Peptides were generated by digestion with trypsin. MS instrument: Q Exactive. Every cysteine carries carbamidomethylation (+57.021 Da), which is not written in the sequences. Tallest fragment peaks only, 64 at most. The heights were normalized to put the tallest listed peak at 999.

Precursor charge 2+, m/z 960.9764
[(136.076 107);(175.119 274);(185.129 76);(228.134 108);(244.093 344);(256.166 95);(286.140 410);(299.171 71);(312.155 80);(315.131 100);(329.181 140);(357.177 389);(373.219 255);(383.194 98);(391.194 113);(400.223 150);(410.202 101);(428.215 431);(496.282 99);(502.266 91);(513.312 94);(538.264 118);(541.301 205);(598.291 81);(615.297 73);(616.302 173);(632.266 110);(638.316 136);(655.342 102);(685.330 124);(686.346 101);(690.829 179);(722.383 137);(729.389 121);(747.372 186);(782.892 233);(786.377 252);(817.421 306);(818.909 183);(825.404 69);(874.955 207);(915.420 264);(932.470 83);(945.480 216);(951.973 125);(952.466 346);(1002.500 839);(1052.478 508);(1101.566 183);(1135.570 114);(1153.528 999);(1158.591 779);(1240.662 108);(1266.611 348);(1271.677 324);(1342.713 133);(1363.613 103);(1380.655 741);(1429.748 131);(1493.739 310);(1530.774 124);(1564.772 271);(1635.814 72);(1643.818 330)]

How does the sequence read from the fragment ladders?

Converting the precursor at m/z 960.9764 (2+) to neutral mass gives 1919.938 Da.

y series, read from the C-terminus, beginning at water plus a proton (19.018):
y1 175.119: +156.101 = R
y3 391.194: +216.075 = tentatively D + T, or E + S, order unknown
y4 538.264: +147.070 = F
y5 685.330: +147.066 = F
y6 786.377: +101.047 = T
y7 915.420: +129.043 = E
y8 1052.478: +137.058 = H
y9 1153.528: +101.050 = T
y10 1266.611: +113.083 = L/I
y11 1380.655: +114.044 = N
y12 1493.739: +113.084 = L/I
y13 1564.772: +71.033 = A
y14 1635.814: +71.042 = A
The gap from the last y ion to the whole peptide (MH+) is 285.13, which corresponds to tentatively E + R, or V + W, order unknown

Starting from a proton (1.007), the b series reads from the N-terminus:
b(n) 286.140: +285.133 = tentatively E + R, or V + W, order unknown
b(n) 357.177: +71.037 = A
b(n) 428.215: +71.038 = A
b(n) 541.301: +113.086 = L/I
b(n) 655.342: +114.041 = N
b(n) 1135.570: +480.228 = an unresolved gap

From these steps alone: <285.133>AALNLTHETFF<216.075>R. L = Leu or Ile.

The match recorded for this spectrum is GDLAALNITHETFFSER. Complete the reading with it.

GDL weighs 285.132, for the gap of 285.133.
SE weighs 216.075, for the gap of 216.075.
Its calculated mass is 1919.938 Da, and the precursor gives 1919.938.

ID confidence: secure, 99%
Ion assignments: y1 (175.12) | LA internal (185.13) | LN internal (228.13) | LAA internal (256.17) | b3 (286.14) | ALN internal (299.17) | a4 (329.18) | b4 (357.18) | y3 (391.19) | b5-H2O (410.20) | b5 (428.22) | y4 (538.26) | b6 (541.30) | b7-NH3 (638.32) | b7 (655.34) | y5 (685.33) | y11(2+) (690.83) | y12(2+) (747.37) | y13(2+) (782.89) | y6 (786.38) | y15(2+) (874.96) | y7 (915.42) | y16(2+) (932.47) | prec-H2O(2+) (951.97) | prec-NH3(2+) (952.47) | y8 (1052.48) | b11 (1135.57) | y9 (1153.53) | y10 (1266.61) | y11 (1380.66) | y12 (1493.74) | y13 (1564.77) | y14 (1635.81)
Another precursor seems to contribute: DQFTSALGVGGAPFAEPTR, 2+, precursor 960.98. Ions: b2 (244.09) | y3 (373.22) | y4 (502.27) | y7 (817.42) | y9 (945.48) | y10 (1002.50) | y11 (1101.57) | y12 (1158.59) | y13 (1271.68) | y14 (1342.71) | y15 (1429.75)